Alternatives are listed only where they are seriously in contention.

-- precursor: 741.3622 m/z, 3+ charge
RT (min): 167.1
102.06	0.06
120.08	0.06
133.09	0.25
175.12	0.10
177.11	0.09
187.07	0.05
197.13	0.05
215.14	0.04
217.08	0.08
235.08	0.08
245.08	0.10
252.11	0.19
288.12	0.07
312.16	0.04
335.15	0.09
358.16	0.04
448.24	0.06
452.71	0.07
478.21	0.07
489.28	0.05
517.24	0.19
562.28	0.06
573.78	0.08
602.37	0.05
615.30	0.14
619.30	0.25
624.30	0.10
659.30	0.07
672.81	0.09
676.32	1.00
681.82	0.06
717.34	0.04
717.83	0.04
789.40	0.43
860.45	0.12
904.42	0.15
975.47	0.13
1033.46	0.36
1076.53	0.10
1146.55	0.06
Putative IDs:
#1 NHPEPTLDQ(deam)LTDALGGNLC(cam)R (0.99)
Theoretical neutral mass: 2221.0433 Da
Error: +9.6 ppm
Annotation: E immonium (102.06); y1 (175.12); internal-DA (187.07); internal-TL-H2O (197.13); internal-TL (215.14); internal-TD (217.08); b2-NH3 (235.08); internal-DQ(deam) (245.08); b2 (252.11); internal-TDA (288.12); y2 (335.15); internal-LDQ(deam) (358.16); y3 (448.24); b8 2+ (452.71); b4 (478.21); b9 2+ (517.24); y4 (562.28); b10 2+ (573.78); b11-H2O 2+ (615.30); y5 (619.30); b11 2+ (624.30); y6-NH3 (659.30); b12-H2O 2+ (672.81); y6 (676.32); b12 2+ (681.82); b13 2+ (717.34); y8 (860.45); b8 (904.42); y9 (975.47); b9 (1033.46); y10 (1076.53); b10 (1146.55)

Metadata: Taxonomy: Homo sapiens. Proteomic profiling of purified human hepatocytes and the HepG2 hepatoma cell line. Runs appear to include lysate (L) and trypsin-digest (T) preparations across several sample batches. Cleaved with trypsin. The method of fragmentation was HCD.